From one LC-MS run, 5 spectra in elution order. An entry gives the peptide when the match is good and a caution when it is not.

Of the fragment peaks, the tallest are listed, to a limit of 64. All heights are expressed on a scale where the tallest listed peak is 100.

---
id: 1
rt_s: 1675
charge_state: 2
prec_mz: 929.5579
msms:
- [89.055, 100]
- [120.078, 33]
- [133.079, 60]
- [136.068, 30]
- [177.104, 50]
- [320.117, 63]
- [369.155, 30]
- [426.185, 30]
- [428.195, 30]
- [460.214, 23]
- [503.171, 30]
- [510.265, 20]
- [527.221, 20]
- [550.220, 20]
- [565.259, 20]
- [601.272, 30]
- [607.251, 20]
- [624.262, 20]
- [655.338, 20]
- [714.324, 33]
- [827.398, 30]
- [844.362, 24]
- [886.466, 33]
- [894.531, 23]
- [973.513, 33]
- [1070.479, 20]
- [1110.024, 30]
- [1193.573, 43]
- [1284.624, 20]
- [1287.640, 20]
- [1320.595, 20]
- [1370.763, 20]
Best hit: unidentified

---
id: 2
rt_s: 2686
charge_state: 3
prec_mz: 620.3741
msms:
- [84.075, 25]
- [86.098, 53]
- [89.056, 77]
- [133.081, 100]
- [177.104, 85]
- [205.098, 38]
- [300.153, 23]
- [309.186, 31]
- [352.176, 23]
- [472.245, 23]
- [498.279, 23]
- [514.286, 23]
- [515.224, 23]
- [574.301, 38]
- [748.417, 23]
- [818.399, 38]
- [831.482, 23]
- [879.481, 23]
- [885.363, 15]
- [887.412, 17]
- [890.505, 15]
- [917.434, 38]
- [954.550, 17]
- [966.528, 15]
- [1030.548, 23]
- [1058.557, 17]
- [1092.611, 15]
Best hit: no confident match

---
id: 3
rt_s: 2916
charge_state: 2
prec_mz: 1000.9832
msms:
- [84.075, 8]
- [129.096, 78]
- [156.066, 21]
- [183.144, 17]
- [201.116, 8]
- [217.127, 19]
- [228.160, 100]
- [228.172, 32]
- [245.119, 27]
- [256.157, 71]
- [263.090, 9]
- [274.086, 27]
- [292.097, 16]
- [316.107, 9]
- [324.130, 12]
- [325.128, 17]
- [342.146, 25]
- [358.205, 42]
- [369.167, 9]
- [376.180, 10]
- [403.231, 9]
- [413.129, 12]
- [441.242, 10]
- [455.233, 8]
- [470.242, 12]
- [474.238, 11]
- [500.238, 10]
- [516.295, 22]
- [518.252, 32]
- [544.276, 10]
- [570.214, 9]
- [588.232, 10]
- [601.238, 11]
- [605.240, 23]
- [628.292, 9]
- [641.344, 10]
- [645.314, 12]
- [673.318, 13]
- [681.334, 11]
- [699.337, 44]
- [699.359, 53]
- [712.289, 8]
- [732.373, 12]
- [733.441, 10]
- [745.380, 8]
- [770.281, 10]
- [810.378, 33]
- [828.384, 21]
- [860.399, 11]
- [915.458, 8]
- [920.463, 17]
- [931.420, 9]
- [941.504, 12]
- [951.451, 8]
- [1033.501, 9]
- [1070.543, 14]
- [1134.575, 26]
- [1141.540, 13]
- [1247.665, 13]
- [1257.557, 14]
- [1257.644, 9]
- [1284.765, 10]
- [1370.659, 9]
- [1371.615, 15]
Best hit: not identified

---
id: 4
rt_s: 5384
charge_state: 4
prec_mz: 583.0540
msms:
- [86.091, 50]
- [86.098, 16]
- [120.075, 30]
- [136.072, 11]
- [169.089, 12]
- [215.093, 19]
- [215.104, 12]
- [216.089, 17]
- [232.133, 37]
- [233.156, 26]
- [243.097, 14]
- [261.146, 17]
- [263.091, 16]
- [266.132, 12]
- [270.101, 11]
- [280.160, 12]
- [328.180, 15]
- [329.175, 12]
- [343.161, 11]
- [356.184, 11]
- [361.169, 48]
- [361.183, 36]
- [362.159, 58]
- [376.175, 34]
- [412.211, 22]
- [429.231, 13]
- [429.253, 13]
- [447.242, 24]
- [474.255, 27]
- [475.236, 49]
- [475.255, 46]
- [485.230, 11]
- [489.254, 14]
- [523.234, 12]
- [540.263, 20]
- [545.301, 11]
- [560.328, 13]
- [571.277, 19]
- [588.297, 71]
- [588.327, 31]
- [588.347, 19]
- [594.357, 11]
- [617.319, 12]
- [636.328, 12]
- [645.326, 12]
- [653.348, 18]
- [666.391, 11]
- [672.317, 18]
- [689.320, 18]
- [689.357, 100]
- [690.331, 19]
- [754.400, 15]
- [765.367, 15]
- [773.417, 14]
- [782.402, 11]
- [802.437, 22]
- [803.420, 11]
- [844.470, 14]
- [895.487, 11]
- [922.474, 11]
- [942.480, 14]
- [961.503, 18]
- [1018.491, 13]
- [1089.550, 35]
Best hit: VDFILPSLNQLEGTITNIEGR
Probability correct: 99%
Intensity explained: 42%
Fragment assignments:
- imm L/I, 86.098
- b2, 215.104
- y2, 232.133
- y3-H2O, 343.161
- y3, 361.183
- b3, 362.159
- y4, 474.255
- b4, 475.255
- internal NQLE, 485.230
- y10^2, 545.301
- y5-NH3, 571.277
- y5, 588.297
- b5, 588.347
- y6-NH3, 672.317
- y6, 689.357
- b7-H2O, 754.400
- y7, 802.437
- y9-H2O, 942.480
- y10, 1089.550

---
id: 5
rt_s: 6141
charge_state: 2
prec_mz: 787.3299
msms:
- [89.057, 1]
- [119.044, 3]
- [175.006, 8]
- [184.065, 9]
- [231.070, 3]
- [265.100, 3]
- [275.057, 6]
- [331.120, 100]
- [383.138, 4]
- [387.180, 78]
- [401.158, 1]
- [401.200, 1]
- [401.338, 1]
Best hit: unidentified

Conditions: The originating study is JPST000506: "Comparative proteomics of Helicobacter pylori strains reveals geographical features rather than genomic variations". Recorded for this sample: organism: Helicobacter pylori. Peptides were produced with trypsin as the protease.